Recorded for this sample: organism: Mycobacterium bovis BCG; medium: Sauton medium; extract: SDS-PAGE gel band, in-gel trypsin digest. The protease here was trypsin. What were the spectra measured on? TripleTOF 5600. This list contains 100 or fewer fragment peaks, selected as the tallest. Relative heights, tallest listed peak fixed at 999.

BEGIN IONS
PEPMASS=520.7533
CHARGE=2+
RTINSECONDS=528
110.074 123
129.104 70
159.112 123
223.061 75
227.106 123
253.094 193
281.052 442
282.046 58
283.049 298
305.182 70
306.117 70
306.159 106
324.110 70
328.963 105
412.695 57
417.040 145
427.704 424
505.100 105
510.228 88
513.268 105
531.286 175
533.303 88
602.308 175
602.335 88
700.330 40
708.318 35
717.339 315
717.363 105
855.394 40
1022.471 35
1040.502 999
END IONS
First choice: SVHDAPEGTK (confidence 0.99)
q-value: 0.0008
Precursor neutral mass: 1039.492 Da
Order not fixed by the main ion series: S1-V2, P6-E7, G8-K10
Peak annotations:
- 305.18: y3
- 531.29: y5
- 602.31: y6
- 717.34: y7
- 427.70: y8++
- 510.23: b5
- 129.10: y1-H2O
- 513.27: y5-H2O
- 306.16: b3-H2O
- 159.11: a2
- 1040.50: precursor
- 110.07: immonium H